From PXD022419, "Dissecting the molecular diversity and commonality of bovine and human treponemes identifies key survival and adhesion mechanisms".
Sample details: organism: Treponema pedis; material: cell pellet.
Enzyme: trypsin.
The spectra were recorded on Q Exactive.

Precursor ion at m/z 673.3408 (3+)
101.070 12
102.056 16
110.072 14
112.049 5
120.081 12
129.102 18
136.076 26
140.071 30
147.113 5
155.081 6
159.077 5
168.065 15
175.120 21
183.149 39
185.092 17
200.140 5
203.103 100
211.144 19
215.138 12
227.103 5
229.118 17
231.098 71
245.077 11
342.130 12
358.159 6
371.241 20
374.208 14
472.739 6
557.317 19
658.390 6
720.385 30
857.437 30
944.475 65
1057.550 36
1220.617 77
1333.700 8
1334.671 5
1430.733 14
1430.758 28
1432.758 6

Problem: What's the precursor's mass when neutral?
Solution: 2017.001 Da, i.e. (m/z − 1.00728) × 3.

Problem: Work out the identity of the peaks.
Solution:
immonium E 102.06
immonium H 110.07
immonium Y 136.08
y_1 175.12
internal-PI-CO 183.15
a_2 203.10
internal-PI 211.14
internal-EP 227.10
internal-LD 229.12
b_2 231.10
internal-DE 245.08
internal-DEP 342.13
internal-ELD 358.16
y_3 371.24
internal-PIY 374.21
y_7(2+) 472.74
y_4 557.32
y_5 720.39
y_6 857.44
y_7 944.48
y_8 1057.55
y_9 1220.62
y_10 1333.70
y_11 1430.76

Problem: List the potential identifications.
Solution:
- TELDEPIYLSHYWPVR - 99%

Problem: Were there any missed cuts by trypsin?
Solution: No.

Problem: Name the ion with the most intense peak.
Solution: m/z 203.103 is due to a_2, that is, the first 2 residues (TE), charge 1+, minus CO.

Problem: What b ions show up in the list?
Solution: b2.